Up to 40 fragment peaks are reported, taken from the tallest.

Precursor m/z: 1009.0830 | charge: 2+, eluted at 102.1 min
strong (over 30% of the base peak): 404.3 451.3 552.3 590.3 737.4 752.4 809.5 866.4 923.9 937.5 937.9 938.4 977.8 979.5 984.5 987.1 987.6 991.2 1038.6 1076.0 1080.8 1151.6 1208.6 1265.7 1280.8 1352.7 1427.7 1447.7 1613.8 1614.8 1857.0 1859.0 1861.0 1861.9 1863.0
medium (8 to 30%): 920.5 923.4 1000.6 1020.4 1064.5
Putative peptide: [TMTpro]-VWFELTQGSITK[TMTpro]
Conf.: 99%
Chemical formula: C82[13C]14H151N17[15N]4O25
Calculated monoisotopic mass: 2016.1541 Da
Mass error: -1.3 ppm
Source protein: Multimerin-2 (MMRN2, F7H4X6)
Ion assignments: b1 = 404.3, y1 = 451.3, y2 = 552.3, b2 = 590.3, b3 = 737.4, y4 = 752.4, y5 = 809.5, b4 = 866.4, y6-NH3 = 920.5, y6 = 937.5, b5 = 979.5, y7-H2O = 1020.4, y7 = 1038.6, y8 = 1151.6, b7 = 1208.6, b8 = 1265.7, y9 = 1280.8, b9 = 1352.7, y10 = 1427.7, b10-H2O = 1447.7, y11 = 1613.8, y11+i = 1614.8

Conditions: The sample derives from Macaca mulatta. Conditions of this sample: run type: fraction series; material: seminal fluid; mixed conditions: pre-THC, moderate THC, heavy THC and post-discontinuation samples plus pooled reference. Proteins were cut into peptides with trypsin. Acquisition was done on Orbitrap Fusion. The fragment scans are low resolution (about ±0.5 m/z).